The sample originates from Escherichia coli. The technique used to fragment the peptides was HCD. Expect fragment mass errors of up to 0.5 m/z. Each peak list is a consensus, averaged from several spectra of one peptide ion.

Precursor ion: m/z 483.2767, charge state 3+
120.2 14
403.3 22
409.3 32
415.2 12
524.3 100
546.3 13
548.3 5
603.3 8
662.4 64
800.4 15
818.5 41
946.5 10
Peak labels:
662.4	y6
818.5	y8 +GV
409.3	y8^2
946.5	y10 +GA
800.4	y8-18
120.2	imm(F)
Suggested sequence: AVFALGAGVDSILSK [possible]